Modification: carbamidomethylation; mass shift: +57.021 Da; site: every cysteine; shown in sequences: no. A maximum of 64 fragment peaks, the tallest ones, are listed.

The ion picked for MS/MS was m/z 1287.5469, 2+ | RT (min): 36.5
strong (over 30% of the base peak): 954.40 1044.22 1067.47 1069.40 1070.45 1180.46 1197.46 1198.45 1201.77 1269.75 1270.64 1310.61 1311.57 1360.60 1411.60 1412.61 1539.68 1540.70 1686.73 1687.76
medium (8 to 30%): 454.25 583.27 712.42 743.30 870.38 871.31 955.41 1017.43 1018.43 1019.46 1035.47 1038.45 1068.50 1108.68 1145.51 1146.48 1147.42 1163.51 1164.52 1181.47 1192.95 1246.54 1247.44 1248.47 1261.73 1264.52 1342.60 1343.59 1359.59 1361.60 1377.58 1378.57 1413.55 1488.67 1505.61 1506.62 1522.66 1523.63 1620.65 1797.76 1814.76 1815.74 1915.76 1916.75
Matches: {"GDWEGNTQFQTLQDNQEECFK": 0.99}
Formula: C109H156N30O41S | Explained intensity: 87% | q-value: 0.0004 | Observed mass: 2573.079 Da | Order not fixed by the main ion series: G1-D2, G5-N6, N15-Q16, C19-K21
Fragment annotation: 454.25 is y3 | 583.27 is y4 | 712.42 is y5 | 954.40 is y7 | 1069.40 is y8 | 1197.46 is y9 | 1310.61 is y10 | 1411.60 is y11 | 1539.68 is y12 | 1686.73 is y13 | 1814.76 is y14 | 1915.76 is y15 | 1044.22 is y17++ | 1108.68 is y18++ | 1201.77 is y19++ | 1035.47 is b9 | 1163.51 is b10 | 1264.52 is b11 | 1377.58 is b12 | 1505.61 is b13 | 1620.65 is b14 | 1180.46 is y9-NH3 | 1522.66 is y12-NH3 | 1797.76 is y14-NH3 | 743.30 is b7-NH3 | 870.38 is b8-H2O | 871.31 is b8-NH3 | 1017.43 is b9-H2O | 1018.43 is b9-NH3 | 1145.51 is b10-H2O | 1146.48 is b10-NH3 | 1246.54 is b11-H2O | 1247.44 is b11-NH3 | 1359.59 is b12-H2O | 1360.60 is b12-NH3 | 1488.67 is b13-NH3 | 955.41 is y7 isotope | 1019.46 is b9-NH3 isotope | 1070.45 is y8 isotope | 1147.42 is b10-NH3 isotope | 1164.52 is b10 isotope | 1181.47 is y9-NH3 isotope | 1198.45 is y9 isotope | 1248.47 is b11-NH3 isotope | 1311.57 is y10 isotope | 1361.60 is b12-NH3 isotope | 1378.57 is b12 isotope | 1412.61 is y11 isotope | 1506.62 is b13 isotope | 1523.63 is y12-NH3 isotope | 1540.70 is y12 isotope | 1687.76 is y13 isotope | 1815.74 is y14 isotope | 1916.75 is y15 isotope

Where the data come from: Conditions of this sample: run type: standard; material: synthetic tryptic peptide pool. Measured on Orbitrap Fusion ETD (CID). MS2 resolution: low (0.5 m/z tolerance). No biological sample was used; the peptides were synthesised.